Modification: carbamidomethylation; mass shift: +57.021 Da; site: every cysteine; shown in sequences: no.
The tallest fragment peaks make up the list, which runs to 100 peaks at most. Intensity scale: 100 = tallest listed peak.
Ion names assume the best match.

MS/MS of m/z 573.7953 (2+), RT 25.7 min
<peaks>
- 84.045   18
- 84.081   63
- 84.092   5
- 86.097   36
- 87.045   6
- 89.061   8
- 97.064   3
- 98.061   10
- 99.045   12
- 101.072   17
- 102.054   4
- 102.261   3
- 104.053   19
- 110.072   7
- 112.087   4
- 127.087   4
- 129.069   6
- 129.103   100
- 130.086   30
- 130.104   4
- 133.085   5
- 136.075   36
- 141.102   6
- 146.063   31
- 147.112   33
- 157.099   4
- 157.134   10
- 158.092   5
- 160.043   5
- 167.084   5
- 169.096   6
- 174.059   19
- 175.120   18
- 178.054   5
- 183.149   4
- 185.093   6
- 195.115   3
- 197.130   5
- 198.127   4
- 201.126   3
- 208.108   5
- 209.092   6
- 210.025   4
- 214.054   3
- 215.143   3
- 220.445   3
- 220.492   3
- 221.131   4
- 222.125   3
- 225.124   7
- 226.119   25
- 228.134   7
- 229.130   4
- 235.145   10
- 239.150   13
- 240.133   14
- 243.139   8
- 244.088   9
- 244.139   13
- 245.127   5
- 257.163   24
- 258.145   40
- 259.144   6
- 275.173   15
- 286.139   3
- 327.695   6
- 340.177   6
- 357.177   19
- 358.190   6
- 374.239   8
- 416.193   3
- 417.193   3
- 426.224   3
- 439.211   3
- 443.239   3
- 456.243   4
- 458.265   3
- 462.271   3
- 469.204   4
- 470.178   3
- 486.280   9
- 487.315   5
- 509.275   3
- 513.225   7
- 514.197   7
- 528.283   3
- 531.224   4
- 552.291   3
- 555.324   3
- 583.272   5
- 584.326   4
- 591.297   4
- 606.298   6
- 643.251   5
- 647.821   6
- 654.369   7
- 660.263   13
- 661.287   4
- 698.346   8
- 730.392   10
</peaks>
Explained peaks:
ion	m/z
y1-H2O	129.10
immonium K-NH3	84.08
y2-NH3	258.15
immonium L/I	86.10
y1	147.11
a1	146.06
y1-NH3	130.09
immonium M	104.05
b1	174.06
NEL internal	357.18
immonium E-H2O	84.05
immonium Q	101.07
y2	275.17
b5	660.26
y3	374.24
b4-NH3	514.20
b5-NH3	643.25
y4	487.32
y1-H2O 13C	130.10
immonium E	102.05
b4	531.22
NELV internal	456.24
Peptide candidates:
- (+26)-M(ox)DKNELVQK (0.90)
Theoretical neutral mass: 1145.5751 Da
Backbone bonds with an ion: 6 of 8
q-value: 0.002
Precursor neutral mass: 1145.576 Da
Stretches of unproven order: D2-N4

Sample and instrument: The sample under study is from Mus musculus. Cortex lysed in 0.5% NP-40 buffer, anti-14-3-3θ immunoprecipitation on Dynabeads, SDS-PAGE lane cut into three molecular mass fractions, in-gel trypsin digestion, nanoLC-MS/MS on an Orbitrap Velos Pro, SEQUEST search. For digestion, trypsin was used. Spectra from LTQ Orbitrap Velos, fragmentation method HCD.